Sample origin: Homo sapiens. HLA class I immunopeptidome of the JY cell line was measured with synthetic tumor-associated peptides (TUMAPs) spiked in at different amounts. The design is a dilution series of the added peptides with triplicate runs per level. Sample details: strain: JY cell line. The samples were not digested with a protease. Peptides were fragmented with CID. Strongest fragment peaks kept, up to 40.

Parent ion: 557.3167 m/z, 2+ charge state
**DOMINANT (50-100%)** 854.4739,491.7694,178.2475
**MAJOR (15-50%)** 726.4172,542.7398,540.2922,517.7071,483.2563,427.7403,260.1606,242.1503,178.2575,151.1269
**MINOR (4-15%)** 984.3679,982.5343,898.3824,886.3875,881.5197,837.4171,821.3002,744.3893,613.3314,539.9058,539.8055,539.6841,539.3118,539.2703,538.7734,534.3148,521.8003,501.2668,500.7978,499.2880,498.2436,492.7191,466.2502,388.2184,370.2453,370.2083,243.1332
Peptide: KLQENLQQL, probability 99%
Modifications: none | Monoisotopic mass: 1112.6190 Da | Matched intensity: 57% | Bond coverage: 6 of 8 | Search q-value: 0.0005 | Protein match: Syntaxin-12 (STX12, Q86Y82) | Precursor neutral mass: 1112.619 Da
Marked peaks: 242.1503 -> y2-H2O, 243.1332 -> y2-NH3, 260.1606 -> y2, 370.2083 -> y3-H2O, 370.2453 -> b3, 388.2184 -> y3, 427.7403 -> b7^2+, 483.2563 -> b8-NH3^2+, 491.7694 -> b8^2+, 499.2880 -> b4, 613.3314 -> b5, 726.4172 -> b6, 744.3893 -> y6, 854.4739 -> b7, 982.5343 -> b8